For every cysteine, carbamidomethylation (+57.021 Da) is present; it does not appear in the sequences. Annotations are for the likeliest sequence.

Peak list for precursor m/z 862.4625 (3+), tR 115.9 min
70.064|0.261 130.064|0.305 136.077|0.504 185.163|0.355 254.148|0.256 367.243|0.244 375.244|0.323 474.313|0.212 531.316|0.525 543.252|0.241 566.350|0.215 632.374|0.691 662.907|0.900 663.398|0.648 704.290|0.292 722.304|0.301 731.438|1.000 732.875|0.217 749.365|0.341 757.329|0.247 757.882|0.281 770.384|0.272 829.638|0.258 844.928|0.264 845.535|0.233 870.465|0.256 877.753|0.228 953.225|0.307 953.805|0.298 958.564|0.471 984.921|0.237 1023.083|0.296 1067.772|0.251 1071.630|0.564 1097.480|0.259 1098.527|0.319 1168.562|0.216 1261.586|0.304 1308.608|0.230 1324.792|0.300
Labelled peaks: y4 474.313, y5 +G 531.316, y6 +T 632.374, y7 +V 731.438, y9 +NI 958.564, y13 1324.792, y13^2 662.907, b7 770.384, b10 +VND 1098.527, b11 +Y 1261.586, b14^2 +PGV 757.882, b14-17^2 749.365, internal PGV 254.148, imm P 70.064, imm Y 136.077
Sequence: SHTLSMLVNDYPGVLNIVTGVISR (probable)
Elemental formula: C114H189N31O35S
Precursor mass error: -1.0 ppm
Source protein: ACT domain-containing protein (L484_011796, W9S3U2)
Residues: 328-351

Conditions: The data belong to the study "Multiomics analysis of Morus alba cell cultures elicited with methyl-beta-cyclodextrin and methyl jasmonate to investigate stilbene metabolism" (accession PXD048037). Origin (species): Morus alba. Conditions of this sample: material: suspension culture cells; extract: total protein, phenol extraction, tryptic digest. Digestion of the proteins employed trypsin. MS2 spectra: CID, acquired on 6550 iFunnel Q-TOF LC/MS.